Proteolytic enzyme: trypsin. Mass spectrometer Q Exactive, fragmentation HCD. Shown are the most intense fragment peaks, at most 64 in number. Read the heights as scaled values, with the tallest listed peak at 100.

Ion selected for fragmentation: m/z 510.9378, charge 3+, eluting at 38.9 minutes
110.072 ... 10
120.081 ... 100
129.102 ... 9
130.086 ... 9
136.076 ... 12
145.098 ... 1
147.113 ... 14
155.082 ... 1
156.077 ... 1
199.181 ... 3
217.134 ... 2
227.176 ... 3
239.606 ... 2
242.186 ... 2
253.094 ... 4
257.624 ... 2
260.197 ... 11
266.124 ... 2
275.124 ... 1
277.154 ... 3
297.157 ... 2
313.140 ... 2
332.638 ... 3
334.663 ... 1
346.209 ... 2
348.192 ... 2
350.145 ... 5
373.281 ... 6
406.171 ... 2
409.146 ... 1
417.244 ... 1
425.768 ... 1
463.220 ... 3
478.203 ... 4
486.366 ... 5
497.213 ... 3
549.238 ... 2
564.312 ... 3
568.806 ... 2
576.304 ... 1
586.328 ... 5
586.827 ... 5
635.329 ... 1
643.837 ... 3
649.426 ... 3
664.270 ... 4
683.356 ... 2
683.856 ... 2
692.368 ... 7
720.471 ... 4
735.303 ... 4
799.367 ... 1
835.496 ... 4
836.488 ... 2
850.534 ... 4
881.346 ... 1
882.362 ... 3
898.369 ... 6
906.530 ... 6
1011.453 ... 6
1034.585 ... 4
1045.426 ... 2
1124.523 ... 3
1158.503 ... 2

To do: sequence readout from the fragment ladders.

The precursor ion (m/z 510.9378, charge 3+) has a neutral mass of 1529.792 Da.

y series, C-terminal end first, starting from the mass of water plus a proton (19.018):
y1 147.113: +128.095 = K
y2 260.197: +113.084 = L/I
y3 373.281: +113.084 = L/I
y4 486.366: +113.085 = L/I
y5 649.426: +163.060 = Y
y6 720.471: +71.045 = A
y7 835.496: +115.025 = D
y8 906.530: +71.034 = A
y9 1034.585: +128.055 = Q
Step from the last y ion to MH+: 496.21 = a gap, not read here

b ladder, starting at 1.007 for a proton, read from the N-terminus:
b 497.213: +496.206 = a gap, not read here
b 882.362: +385.149 = a gap, not read here
b 1045.426: +163.064 = Y
b 1158.503: +113.077 = L/I
Last b ion to MH+ minus water: 354.29 = a gap, not read here

That gives [496.206 Da]QADAYLLLK; these steps do not settle the rest. L = Leu or Ile.

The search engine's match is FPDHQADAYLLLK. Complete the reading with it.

The gap of 496.206 is FPDH, calculated 496.207.
The peptide's calculated mass is 1529.788 Da.

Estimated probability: 0.99
Ion assignments: 120.081 [immonium F], 147.113 [y1], 136.076 [immonium Y], 260.197 [y2], 110.072 [immonium H], 129.102 [y1-H2O], 130.086 [y1-NH3], 692.368 [y12^2+], 373.281 [y3], 906.530 [y8], 586.827 [y10^2+ iso1], 586.328 [y10^2+], 350.145 [int. PDH], 486.366 [y4], 664.270 [int. PDHQAD], 253.094 [int. DH], 478.203 [int. PDHQ], 1034.585 [y9], 720.471 [y6], 835.496 [y7], 199.181 [int. LL-CO], 463.220 [int. DAYL], 227.176 [int. LL], 643.837 [y11^2+], 497.213 [b4], 649.426 [y5], 277.154 [int. YL], 882.362 [b8], 1045.426 [b9], 406.171 [b7^2+], 313.140 [b5^2+], 266.124 [int. HQ], 683.856 [b12-H2O^2+], 1158.503 [b10], 549.238 [int. PDHQA], 217.134 [a2], 683.356 [y12-H2O^2+], 242.186 [y2-H2O], 348.192 [int. AYL], 635.329 [y11-NH3^2+]